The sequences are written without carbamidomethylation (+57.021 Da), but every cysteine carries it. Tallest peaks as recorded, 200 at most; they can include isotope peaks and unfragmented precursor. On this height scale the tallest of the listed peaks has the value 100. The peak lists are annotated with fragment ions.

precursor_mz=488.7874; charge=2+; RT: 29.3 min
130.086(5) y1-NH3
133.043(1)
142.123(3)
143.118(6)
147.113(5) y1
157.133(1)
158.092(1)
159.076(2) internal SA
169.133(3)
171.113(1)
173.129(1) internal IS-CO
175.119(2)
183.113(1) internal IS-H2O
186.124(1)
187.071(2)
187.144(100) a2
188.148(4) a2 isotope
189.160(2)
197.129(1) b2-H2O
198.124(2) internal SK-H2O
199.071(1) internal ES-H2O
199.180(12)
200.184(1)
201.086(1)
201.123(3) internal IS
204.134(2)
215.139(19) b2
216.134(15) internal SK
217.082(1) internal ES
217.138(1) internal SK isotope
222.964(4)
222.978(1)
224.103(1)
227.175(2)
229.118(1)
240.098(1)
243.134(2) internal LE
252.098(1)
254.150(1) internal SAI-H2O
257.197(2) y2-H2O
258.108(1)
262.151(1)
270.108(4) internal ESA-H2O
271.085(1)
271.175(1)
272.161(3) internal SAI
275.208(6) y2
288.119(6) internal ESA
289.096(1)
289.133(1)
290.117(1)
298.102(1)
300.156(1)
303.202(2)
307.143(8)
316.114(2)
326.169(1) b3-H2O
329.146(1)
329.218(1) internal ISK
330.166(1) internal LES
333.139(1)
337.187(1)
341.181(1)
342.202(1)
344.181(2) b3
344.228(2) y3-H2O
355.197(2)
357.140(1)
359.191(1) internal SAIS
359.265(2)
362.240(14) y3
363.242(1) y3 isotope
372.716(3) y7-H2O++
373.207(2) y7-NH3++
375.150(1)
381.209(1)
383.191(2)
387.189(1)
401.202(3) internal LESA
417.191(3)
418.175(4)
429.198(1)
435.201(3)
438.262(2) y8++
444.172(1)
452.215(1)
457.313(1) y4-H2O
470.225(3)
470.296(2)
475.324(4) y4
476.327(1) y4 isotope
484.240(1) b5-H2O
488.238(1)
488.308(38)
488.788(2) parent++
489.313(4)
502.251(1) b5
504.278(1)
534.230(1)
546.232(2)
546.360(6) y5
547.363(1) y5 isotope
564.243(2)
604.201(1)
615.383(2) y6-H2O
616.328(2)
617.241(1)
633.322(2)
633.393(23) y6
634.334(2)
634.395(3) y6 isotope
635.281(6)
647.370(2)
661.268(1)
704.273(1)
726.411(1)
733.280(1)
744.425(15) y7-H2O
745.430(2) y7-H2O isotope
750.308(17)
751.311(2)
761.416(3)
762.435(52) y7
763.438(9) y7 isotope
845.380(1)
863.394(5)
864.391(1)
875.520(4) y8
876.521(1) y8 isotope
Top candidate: TLESAISKK (confident)
Modifications: none; Chemical formula: C42H77N11O15; Error: +0.2 ppm; Intensity explained: 65%; Protein's organism: Cajanus cajan; Observed mass: 975.560 Da
Likely interfering peptide: ILDAEQCK, 2+, precursor 488.74. Ions: b2 227.175, y2 307.143, b3 342.202, y3 435.201, y4 564.243, y5 635.281, y6 750.308, y7 863.394

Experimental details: Species sampled: Cajanus cajan. Leaf protein extraction, FASP digestion with trypsin, C18 stage-tip cleanup, LC-MS/MS on Q Exactive HF. The sample: material: leaf. Digest: trypsin. MS/MS acquired on Q Exactive HF.